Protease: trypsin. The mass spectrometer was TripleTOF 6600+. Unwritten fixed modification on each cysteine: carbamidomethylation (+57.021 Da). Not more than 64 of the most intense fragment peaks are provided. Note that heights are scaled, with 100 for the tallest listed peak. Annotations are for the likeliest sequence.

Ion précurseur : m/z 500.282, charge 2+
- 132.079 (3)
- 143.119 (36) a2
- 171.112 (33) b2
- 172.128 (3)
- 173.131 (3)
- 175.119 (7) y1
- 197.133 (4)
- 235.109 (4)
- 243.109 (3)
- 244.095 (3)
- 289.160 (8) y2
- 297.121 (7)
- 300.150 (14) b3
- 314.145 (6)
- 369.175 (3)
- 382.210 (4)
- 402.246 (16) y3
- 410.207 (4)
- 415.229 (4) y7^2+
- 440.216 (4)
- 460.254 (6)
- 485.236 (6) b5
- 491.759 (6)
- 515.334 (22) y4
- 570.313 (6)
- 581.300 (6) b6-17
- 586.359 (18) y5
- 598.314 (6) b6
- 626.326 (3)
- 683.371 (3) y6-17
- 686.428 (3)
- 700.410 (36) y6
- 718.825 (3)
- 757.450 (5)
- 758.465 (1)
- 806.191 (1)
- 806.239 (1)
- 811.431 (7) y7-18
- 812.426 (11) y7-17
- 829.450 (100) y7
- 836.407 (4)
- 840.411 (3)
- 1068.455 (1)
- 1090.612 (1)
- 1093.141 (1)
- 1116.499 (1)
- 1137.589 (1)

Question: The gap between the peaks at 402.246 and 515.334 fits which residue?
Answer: The difference is 113.088, which corresponds to leucine or isoleucine (L/I), residue mass 113.084.

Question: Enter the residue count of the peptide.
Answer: It has 9 residues.

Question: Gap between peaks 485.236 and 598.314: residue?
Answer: The gap amounts to 113.078; the matching residue is leucine or isoleucine (L/I) at residue mass 113.084.

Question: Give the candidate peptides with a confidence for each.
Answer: AVENALLNR 99%

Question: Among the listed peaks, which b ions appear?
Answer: b2, b3, b5 and b6.

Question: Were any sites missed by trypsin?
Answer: No.

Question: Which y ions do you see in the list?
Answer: y1, y2, y3, y4, y5, y6 and y7.